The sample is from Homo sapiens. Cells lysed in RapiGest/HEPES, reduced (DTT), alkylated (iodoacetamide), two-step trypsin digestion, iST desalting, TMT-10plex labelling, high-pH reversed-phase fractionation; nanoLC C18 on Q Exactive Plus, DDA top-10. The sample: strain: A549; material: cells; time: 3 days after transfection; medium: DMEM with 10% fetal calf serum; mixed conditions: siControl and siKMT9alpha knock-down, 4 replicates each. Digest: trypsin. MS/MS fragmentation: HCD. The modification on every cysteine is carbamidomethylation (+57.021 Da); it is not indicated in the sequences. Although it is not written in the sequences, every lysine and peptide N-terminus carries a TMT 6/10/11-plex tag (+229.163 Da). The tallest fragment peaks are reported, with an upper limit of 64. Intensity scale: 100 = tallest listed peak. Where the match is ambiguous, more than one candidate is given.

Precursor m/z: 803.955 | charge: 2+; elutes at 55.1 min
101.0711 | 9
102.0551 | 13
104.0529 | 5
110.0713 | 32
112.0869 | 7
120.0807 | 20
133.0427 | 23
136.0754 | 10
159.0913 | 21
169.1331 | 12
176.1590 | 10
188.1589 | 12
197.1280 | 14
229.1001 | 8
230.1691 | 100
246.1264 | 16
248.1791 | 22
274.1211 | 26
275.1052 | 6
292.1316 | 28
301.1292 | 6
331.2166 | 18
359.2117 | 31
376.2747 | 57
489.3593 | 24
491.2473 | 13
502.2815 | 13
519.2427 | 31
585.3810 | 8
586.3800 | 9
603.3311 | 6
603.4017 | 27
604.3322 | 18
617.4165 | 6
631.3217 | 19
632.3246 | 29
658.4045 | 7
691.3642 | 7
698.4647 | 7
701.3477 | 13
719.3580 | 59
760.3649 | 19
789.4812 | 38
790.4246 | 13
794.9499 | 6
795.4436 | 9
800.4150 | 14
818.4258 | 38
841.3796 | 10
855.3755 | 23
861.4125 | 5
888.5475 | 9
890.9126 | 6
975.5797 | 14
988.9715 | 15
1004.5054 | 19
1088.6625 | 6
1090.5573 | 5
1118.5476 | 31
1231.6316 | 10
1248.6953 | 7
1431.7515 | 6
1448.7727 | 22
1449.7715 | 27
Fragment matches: 230.1691 tag ion, 719.3580 b(4), 376.2747 y(1), 818.4258 b(5), 789.4812 y(4), 359.2117 b(1), 519.2427 b(2), 1118.5476 b(7), 632.3246 b(3), 603.4017 y(3), 274.1211 int CL, 489.3593 y(2), 133.0427 imm C(cam), 159.0913 imm W, 1004.5054 b(6), 604.3322 a(3), 331.2166 a(1), 246.1264 int CL-CO, 800.4150 b(5)-H2O, 975.5797 y(6), 491.2473 a(2), 701.3477 b(4)-H2O, 102.0551 imm E, 1231.6316 b(8), 795.4436 precursor-NH3++, 586.3800 y(3)-NH3, 888.5475 y(5), 1248.6953 y(8), 691.3642 a(4), 794.9499 precursor-H2O++, 1088.6625 y(7), 301.1292 int WN, 1090.5573 a(7)
Best hit: ECLSVWNIK (99%)
Monoisotopic mass: 1605.8954 Da
Explained intensity: 65%
Backbone bonds with an ion: 8 of 8
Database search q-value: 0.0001
From protein: Nucleolar protein 11 (NOL11, Q9H8H0)
Species: Homo sapiens
Precursor neutral mass: 1605.895 Da